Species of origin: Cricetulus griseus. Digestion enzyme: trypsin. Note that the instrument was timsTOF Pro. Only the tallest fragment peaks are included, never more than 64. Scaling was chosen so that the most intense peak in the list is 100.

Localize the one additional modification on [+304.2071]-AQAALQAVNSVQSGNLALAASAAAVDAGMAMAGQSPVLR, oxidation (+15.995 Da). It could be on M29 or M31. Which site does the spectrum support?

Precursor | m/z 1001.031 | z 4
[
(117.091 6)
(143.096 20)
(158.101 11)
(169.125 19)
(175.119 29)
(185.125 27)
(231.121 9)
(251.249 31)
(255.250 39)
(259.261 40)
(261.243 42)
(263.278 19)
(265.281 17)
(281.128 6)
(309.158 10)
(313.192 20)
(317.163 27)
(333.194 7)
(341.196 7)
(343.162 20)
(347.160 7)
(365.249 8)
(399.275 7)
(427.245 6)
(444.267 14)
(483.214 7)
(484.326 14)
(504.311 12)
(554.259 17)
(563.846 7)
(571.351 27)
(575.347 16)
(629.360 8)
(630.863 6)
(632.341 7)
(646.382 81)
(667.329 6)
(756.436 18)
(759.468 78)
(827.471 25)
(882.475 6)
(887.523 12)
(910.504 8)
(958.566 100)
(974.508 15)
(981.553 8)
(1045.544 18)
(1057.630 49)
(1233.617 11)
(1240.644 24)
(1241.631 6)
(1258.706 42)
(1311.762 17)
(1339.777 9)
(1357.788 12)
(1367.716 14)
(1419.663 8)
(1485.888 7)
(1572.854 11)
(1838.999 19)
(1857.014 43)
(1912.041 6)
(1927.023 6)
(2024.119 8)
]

The modification lies on M31, hence [+304.2071]-AQAALQAVNSVQSGNLALAASAAAVDAGMAM[+15.9949]AGQSPVLR. The ions y(9) at 974.508 and y(10) at 1045.544 fit M31 and not M29.

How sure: 0.99
Matched peaks:
175.12 y(1)
484.33 y(4)
571.35 y(5)
756.44 y(7)
827.47 y(8)
974.51 y(9)
1045.54 y(10)
1233.62 y(12)
1419.66 y(14)
504.31 b(2)
575.35 b(3)
646.38 b(4)
759.47 b(5)
887.52 b(6)
958.57 b(7)
1057.63 b(8)
1258.71 b(10)
1357.79 b(11)
1572.85 b(13)
1857.01 b(16)
910.50 y(9)-CH4SO
981.55 y(10)-CH4SO
1240.64 y(13)-CH4SO
629.36 b(4)-NH3
1339.78 b(11)-H2O
1839.00 b(16)-H2O
2024.12 b(18)-NH3
343.16 internal VDAG